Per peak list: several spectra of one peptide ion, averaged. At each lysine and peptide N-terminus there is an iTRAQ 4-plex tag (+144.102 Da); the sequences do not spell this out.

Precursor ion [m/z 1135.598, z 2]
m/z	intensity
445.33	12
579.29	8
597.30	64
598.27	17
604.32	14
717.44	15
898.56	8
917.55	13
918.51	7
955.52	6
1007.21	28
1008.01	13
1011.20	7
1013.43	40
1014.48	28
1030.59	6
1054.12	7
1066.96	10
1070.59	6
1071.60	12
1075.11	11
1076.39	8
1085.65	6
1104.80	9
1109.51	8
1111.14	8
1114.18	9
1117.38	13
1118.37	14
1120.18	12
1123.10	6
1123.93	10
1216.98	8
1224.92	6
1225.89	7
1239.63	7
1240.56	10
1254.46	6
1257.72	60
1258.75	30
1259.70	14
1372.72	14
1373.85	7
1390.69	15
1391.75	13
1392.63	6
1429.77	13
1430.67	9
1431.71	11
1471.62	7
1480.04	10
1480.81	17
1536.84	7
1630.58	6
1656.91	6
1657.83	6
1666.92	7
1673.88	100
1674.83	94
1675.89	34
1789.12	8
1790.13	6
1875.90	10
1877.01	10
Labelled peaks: 604.32 [y6]; 717.44 [y7]; 917.55 [y9]; 1030.59 [y10]; 1257.72 [y12]; 1372.72 [y13]; 1429.77 [y14]; 1673.88 [y16]; 1875.90 [y18]; 597.30 [b4]; 898.56 [b7]; 1013.43 [b8]; 1240.56 [b10]; 1666.92 [b14]; 1239.63 [y12-H2O]; 1656.91 [y16-NH3]; 579.29 [b4-H2O]; 1109.51 [b9-H2O]; 1536.84 [b13-NH3]; 598.27 [b4 iso1]; 918.51 [y9 iso1]; 1014.48 [b8 iso1]; 1258.75 [y12 iso1]; 1373.85 [y13 iso1]; 1430.67 [y14 iso1]; 1657.83 [y16-NH3 iso1]; 1674.83 [y16 iso1]; 1877.01 [y18 iso1]
Best hit: HLSDPFGN[Deamidated]NLLTVIAGTAER
Assignment confidence: very strong
Mods: deamidation on N8
Protein match: Chlorophyll a-b binding protein CP26, chloroplastic (LHCB5, Q9XF89)

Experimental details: organism=Arabidopsis thaliana. The method of fragmentation was CID. Fragment masses are of low resolution, good to about 0.5 m/z.